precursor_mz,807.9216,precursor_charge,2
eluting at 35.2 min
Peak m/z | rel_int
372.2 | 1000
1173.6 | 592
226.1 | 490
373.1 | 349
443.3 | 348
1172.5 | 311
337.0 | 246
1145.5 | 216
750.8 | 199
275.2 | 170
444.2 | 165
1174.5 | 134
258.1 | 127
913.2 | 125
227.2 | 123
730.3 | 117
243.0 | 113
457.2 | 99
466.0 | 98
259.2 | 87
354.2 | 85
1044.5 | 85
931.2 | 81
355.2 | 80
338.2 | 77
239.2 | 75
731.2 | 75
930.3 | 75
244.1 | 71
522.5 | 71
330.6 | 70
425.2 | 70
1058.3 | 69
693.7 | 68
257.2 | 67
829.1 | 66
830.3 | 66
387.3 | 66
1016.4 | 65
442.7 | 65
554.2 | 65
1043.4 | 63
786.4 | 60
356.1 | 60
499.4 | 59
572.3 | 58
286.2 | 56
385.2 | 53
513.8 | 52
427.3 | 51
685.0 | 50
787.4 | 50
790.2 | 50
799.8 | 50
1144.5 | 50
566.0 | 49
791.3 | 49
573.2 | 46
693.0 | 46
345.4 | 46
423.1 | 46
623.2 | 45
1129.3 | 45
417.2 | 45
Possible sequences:
  DDRTLEVTLEAPQK (confident, 99%)
Modifications: none | Molecular formula: C68H115N19O26 | Intensity explained: 41% | Cleavages seen: 10 of 13 | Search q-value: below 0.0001 | Protein match: Dipeptide-binding protein DppE (dppE, P26906) | Residues: 170-183 | Species: Bacillus subtilis | Observed mass: 1613.829 Da | Order not fixed by the main ion series: T4-E6, Q13-K14
Fragment assignments: 258.1 (y2-NH3) | 275.2 (y2) | 354.2 (y3-H2O) | 372.2 (y3) | 373.1 (y3 13C) | 387.3 (b3) | 425.2 (y4-H2O) | 443.3 (y4) | 554.2 (y5-H2O) | 572.3 (y5) | 693.0 (y12²⁺) | 730.3 (b6) | 750.8 (y13²⁺) | 786.4 (y7) | 930.3 (b8) | 1043.4 (b9) | 1172.5 (b10)

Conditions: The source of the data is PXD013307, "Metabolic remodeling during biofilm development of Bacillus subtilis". The sample was taken from Bacillus subtilis subsp. subtilis NCIB 3610 = ATCC 6051 = DSM 10. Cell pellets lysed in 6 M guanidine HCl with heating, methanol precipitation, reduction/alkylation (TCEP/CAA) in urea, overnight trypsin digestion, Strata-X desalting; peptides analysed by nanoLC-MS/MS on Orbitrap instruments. Recorded for this sample: strain: NCIB 3610; material: pellicle biofilm cells; time: 32 h. Protease used: trypsin. The experiment used HCD for fragmentation. Fragments were measured at unit resolution, so match them within 0.5 m/z.